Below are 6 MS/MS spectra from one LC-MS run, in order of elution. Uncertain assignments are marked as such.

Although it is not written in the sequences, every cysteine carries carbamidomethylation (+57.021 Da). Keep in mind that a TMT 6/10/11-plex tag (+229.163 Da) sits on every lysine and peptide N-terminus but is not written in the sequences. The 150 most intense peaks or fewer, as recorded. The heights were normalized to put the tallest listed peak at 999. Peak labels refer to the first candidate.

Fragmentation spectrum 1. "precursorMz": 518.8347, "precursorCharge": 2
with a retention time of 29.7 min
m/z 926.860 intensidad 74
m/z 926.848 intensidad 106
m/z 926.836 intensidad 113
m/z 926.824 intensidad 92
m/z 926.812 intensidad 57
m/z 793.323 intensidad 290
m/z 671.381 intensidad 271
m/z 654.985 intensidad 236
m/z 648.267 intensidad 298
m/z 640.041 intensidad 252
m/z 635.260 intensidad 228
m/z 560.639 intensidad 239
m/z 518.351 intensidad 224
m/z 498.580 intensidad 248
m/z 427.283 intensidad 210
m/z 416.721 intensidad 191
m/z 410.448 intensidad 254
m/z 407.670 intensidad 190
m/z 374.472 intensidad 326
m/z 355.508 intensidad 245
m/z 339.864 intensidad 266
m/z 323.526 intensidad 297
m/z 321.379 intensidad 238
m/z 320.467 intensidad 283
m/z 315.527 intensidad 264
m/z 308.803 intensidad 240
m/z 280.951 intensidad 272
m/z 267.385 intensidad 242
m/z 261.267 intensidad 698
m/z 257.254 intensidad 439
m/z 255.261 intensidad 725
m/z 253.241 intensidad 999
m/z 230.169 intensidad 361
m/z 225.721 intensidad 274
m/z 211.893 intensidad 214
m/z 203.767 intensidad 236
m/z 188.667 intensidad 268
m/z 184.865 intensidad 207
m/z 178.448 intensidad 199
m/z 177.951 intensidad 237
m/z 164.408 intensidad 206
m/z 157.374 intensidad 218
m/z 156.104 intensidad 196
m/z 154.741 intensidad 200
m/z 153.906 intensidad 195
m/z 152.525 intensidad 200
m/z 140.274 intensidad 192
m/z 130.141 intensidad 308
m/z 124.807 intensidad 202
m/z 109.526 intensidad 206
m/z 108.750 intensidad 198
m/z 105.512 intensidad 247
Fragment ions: none made
Proposed sequence: unidentified

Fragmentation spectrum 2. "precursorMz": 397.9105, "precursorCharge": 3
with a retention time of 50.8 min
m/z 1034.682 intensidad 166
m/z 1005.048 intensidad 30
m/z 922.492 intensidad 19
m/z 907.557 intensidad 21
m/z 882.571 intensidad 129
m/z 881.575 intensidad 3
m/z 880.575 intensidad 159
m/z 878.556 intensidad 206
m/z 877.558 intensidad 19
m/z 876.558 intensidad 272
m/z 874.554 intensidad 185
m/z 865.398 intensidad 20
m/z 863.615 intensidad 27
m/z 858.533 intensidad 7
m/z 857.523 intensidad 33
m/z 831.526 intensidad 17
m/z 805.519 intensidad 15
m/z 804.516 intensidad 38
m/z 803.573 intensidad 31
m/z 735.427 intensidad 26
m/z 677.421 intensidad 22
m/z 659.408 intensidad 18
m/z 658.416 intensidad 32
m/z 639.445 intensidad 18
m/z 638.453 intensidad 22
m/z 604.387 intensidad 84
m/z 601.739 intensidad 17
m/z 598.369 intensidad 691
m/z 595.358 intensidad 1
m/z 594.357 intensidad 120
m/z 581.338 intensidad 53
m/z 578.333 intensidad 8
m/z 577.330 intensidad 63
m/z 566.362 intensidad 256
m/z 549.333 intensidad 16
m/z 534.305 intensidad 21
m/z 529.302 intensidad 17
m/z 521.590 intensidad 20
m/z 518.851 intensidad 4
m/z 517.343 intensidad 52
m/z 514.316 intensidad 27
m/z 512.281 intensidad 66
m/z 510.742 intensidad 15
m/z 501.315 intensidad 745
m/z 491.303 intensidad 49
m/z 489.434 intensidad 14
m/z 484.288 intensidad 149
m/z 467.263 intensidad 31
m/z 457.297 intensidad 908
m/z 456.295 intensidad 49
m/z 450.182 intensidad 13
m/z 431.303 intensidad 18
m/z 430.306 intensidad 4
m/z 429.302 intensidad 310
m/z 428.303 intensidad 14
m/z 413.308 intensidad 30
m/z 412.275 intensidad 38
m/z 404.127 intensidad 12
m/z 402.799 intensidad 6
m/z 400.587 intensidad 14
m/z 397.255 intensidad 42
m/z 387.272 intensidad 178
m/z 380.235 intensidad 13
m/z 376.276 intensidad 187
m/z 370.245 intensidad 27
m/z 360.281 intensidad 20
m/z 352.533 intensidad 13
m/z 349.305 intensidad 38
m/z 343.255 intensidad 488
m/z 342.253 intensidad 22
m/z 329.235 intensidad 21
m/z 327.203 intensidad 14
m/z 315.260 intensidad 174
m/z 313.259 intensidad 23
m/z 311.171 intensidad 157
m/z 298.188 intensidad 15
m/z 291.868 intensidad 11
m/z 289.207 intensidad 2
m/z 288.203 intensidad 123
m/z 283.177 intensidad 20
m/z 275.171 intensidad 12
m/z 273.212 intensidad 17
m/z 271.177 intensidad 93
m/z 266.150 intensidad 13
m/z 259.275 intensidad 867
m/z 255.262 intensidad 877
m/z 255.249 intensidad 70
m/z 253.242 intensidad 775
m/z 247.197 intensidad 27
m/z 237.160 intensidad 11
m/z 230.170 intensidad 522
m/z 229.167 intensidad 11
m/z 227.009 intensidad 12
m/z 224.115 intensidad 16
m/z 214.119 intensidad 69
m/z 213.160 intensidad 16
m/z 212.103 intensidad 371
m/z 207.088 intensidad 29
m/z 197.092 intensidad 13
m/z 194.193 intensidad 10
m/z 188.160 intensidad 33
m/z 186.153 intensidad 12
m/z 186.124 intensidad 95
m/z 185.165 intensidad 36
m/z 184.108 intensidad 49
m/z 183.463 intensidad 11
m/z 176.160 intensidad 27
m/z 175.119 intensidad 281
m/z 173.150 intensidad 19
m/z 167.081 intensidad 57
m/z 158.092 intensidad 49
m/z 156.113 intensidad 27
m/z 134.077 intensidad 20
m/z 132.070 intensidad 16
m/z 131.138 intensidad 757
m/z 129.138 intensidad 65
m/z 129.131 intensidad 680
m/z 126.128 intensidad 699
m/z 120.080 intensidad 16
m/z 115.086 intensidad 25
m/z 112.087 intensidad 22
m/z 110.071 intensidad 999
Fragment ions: 175.119 y1, 288.203 y2, 387.272 y3, 501.315 y4, 598.369 y5, 735.427 y6, 343.255 b1, 457.297 b2, 594.357 b3, 158.092 y1-NH3, 271.177 y2-NH3, 370.245 y3-NH3, 484.288 y4-NH3, 581.338 y5-NH3, 577.330 b3-NH3, 315.260 a1, 429.302 a2, 566.362 a3, 184.108 int PN-CO, 185.165 int VI-CO, 186.124 int NV-CO, 212.103 int PN, 213.160 int VI, 214.119 int NV, 311.171 int PNV, 327.203 int NVI, 110.071 imm. H, 112.087 imm. R-NH3, 230.170 whole tag, 126.128 reporter ion, 129.131 reporter ion, 129.138 reporter ion, 131.138 reporter ion, 289.207 y2 iso1, 430.306 a2 iso1, 578.333 b3-NH3 iso1, 595.358 b3 iso1
Proposed sequence: LNHPNVIR, probability 98%
Formula: C50[13C]4H91N16[15N]O13; Error: +0.8 ppm; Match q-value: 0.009; From protein: Calcium/calmodulin-dependent protein kinase type IV (MGAL_10B034650, A0A8B6F0Y2)

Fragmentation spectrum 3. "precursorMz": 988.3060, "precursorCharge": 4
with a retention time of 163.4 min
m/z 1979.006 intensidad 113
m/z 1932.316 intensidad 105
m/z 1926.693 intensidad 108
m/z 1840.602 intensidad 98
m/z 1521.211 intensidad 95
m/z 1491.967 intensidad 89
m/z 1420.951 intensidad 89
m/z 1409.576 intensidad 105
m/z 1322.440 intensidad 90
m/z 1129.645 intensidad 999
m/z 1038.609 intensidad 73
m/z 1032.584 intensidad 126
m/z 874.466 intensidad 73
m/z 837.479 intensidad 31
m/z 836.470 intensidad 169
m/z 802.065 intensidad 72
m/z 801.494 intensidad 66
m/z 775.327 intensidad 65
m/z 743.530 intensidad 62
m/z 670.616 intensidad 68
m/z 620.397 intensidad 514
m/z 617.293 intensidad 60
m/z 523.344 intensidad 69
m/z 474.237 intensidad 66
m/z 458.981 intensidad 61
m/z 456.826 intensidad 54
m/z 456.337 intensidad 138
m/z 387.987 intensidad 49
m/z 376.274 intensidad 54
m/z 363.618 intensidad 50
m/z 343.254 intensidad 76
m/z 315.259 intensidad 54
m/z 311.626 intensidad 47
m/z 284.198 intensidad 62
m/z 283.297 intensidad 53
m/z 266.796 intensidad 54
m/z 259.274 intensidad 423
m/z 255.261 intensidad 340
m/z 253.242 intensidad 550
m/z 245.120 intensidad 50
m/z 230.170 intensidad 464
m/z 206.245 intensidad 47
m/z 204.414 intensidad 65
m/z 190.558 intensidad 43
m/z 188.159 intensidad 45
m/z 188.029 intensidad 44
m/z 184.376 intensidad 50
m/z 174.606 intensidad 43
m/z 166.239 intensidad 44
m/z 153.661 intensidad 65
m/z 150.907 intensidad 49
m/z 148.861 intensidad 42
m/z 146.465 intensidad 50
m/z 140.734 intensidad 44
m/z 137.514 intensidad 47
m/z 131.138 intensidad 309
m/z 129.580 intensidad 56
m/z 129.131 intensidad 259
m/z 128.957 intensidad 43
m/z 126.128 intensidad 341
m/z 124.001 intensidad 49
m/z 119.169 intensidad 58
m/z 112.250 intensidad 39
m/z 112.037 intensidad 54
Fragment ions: 376.274 y1, 523.344 y2, 620.397 y3, 836.470 y5, 1032.584 y7, 1129.645 y8, 874.466 y29++++, 343.254 b1, 456.337 b2, 1038.609 b7-NH3, 315.259 a1, 230.170 whole tag, 126.128 reporter ion, 129.131 reporter ion, 131.138 reporter ion, 837.479 y5 iso1
Proposed sequence: LIVTENRPPVISGGIGDAADQMKPPVSEPFK, probability 90%
Formula: C169[13C]12H296N41[15N]3O51S; Error: -0.2 ppm; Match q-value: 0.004; From protein: Protein TBATA (MGAL_10B048686, A0A8B6BY88)

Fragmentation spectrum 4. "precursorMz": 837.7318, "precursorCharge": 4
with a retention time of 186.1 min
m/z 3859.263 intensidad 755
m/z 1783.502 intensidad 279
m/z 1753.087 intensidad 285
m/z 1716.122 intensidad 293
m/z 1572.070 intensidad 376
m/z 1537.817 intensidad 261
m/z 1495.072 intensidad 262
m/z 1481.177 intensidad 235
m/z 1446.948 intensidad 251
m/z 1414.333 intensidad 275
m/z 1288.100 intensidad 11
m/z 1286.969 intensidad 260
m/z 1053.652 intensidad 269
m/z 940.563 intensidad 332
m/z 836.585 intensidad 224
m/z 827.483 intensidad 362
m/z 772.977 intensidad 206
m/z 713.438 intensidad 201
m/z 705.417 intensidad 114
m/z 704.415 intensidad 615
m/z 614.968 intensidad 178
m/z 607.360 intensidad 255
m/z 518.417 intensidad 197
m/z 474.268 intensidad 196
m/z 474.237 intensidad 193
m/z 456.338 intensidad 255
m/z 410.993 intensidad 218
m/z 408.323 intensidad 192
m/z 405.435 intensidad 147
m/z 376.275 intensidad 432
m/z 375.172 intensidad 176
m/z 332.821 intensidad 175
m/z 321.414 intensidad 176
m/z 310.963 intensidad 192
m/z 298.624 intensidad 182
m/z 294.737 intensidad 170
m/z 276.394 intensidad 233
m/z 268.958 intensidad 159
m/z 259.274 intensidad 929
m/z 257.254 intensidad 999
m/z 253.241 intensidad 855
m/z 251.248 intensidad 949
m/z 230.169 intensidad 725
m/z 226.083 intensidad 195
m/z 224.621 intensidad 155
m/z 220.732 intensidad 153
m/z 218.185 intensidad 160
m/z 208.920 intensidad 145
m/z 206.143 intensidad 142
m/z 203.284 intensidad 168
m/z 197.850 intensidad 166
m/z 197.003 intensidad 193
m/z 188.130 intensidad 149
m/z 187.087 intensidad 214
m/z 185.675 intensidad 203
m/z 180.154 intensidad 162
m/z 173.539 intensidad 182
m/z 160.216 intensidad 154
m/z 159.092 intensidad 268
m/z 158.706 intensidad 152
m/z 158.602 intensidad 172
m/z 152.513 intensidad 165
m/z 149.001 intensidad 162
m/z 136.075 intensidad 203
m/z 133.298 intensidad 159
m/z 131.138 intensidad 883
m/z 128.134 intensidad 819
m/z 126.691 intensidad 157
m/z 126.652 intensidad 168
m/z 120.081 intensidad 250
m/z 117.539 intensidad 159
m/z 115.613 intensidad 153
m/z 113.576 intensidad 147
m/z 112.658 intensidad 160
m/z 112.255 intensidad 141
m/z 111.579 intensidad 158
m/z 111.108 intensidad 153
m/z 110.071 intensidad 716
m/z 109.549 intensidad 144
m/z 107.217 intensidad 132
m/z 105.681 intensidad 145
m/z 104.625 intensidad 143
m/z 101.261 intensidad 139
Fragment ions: 376.275 y1, 607.360 y4, 704.415 y5, 456.338 b2, 713.438 b4, 827.483 b5, 940.563 b6, 1053.652 b7, 136.075 imm. Y, 230.169 whole tag, 128.134 reporter ion, 131.138 reporter ion, 705.417 y5 iso1
Proposed sequence: ILEQNLLLASENKDGLYALSPGSSK, probability 90%
Formula: C141[13C]12H254N33[15N]3O46; Error: +0.7 ppm; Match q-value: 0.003; From protein: Mitochondria-eating protein C-terminal domain-containing protein (MGAL_10B059209, A0A8B6EGV7)

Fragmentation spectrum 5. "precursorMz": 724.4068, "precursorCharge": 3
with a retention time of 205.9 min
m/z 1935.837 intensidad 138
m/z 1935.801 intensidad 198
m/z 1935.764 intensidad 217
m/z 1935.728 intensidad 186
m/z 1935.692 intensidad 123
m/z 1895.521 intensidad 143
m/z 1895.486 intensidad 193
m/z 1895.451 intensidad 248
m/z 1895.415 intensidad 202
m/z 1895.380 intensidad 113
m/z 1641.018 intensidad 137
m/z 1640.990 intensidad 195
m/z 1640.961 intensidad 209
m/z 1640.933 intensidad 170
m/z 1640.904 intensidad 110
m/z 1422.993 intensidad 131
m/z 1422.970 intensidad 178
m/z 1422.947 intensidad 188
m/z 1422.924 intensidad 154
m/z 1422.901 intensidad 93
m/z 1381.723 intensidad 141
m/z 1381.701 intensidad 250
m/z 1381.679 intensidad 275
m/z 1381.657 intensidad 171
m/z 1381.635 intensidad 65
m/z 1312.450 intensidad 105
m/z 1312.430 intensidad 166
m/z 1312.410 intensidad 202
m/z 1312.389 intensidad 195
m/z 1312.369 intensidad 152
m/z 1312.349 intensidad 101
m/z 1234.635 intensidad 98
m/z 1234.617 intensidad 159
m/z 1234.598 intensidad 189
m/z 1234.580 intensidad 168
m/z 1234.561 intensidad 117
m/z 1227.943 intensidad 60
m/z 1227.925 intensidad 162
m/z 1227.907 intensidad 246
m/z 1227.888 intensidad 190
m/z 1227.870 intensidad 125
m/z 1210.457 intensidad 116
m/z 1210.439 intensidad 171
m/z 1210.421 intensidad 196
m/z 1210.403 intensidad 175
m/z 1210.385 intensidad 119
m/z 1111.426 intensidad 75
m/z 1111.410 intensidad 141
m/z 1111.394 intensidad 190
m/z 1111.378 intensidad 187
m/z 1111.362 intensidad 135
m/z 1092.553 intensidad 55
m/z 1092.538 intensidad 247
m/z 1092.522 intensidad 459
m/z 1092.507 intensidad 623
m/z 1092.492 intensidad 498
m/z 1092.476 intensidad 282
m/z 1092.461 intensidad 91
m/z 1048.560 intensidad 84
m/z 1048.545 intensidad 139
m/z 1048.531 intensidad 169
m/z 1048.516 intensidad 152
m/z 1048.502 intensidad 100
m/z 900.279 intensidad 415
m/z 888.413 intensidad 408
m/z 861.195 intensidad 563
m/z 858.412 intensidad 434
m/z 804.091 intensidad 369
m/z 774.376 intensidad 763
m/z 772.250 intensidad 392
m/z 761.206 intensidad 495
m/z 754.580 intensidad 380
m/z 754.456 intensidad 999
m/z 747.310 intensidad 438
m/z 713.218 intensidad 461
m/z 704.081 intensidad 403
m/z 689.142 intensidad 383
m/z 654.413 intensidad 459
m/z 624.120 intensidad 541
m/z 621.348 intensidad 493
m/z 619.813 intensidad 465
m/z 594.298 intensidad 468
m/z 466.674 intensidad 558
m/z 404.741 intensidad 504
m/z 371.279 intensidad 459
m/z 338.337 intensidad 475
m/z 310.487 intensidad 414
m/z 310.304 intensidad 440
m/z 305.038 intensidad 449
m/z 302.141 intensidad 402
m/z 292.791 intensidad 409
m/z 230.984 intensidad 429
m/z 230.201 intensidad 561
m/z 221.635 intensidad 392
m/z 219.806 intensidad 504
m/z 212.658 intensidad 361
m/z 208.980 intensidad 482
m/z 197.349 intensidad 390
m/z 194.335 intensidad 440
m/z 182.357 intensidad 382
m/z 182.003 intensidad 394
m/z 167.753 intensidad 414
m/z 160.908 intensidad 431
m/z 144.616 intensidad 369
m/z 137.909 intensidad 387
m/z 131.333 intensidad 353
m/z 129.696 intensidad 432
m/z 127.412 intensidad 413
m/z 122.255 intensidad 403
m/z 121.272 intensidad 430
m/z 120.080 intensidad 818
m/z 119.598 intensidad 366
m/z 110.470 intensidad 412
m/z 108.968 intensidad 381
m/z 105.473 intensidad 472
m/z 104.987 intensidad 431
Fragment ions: none made
Proposed sequence: no peptide assigned

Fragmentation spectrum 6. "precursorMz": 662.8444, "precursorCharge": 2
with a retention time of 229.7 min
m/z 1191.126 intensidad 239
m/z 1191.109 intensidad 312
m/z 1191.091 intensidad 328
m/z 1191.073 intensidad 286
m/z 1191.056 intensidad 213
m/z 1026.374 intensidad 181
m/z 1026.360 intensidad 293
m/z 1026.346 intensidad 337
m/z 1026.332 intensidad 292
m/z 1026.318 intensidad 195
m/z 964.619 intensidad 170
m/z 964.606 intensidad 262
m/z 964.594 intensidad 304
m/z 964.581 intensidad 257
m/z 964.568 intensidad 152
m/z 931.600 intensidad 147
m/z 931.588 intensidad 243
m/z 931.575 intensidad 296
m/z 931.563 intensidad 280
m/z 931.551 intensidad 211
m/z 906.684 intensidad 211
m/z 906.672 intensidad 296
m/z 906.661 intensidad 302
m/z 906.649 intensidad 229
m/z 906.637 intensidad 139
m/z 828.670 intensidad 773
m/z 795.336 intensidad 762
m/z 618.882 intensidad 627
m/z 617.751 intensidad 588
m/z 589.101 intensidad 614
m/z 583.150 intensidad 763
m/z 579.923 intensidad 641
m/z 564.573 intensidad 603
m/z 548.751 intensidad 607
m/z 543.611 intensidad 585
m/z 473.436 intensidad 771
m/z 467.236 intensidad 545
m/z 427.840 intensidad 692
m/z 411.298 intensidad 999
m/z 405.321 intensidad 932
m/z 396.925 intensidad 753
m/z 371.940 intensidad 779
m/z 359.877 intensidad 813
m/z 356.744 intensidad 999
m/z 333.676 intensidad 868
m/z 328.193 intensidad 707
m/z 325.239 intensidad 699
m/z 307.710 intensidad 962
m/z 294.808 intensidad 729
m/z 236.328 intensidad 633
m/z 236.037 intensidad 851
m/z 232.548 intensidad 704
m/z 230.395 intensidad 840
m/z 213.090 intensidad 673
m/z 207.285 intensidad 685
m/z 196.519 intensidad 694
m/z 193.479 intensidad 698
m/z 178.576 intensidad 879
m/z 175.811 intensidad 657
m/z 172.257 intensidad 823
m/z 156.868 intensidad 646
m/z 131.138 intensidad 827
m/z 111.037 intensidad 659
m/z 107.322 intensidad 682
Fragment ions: none made
Proposed sequence: unidentified

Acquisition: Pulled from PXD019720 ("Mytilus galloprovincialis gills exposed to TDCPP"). Sample: Mytilus galloprovincialis. Sample details: run type: fraction series; material: gills; mixed conditions: control, solvent control (acetone) and TDCPP 10 µg/L at 7 and 28 days; extract: high pH reversed-phase peptide fraction; fraction: fraction 6. Proteolysis: trypsin. Spectra were acquired on LTQ Orbitrap Elite.